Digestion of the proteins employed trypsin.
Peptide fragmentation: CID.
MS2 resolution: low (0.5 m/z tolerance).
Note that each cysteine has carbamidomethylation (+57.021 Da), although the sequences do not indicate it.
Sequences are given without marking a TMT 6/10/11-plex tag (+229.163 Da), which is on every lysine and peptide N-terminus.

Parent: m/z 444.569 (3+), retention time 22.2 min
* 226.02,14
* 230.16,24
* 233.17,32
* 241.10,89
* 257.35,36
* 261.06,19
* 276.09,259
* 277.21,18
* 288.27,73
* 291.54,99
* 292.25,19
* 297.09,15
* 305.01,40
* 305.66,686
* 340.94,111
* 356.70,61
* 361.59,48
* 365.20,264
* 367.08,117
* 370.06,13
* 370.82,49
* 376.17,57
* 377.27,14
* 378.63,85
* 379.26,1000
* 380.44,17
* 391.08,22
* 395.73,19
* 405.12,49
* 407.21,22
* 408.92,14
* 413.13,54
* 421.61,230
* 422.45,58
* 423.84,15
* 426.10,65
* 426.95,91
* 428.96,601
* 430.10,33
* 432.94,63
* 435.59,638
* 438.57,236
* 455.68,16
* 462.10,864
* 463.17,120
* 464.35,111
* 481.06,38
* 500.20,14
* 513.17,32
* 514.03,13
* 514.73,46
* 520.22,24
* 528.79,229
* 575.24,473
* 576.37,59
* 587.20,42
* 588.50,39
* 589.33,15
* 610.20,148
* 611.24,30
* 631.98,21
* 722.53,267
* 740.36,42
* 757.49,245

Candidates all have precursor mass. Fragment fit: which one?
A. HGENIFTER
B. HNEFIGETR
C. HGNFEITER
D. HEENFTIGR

B.

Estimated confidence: 0.99
Annotation:
- 276.09: y2
- 405.12: y3
- 462.10: y4
- 575.24: y5
- 288.27: y5^2
- 722.53: y6
- 361.59: y6^2
- 426.10: y7^2
- 367.08: b1
- 481.06: b2
- 241.10: b2^2
- 610.20: b3
- 305.66: b3^2
- 757.49: b4
- 379.26: b4^2
- 435.59: b5^2
- 528.79: b7^2
- 438.57: parent-18^3
- 576.37: y5+i
- 611.24: b3+i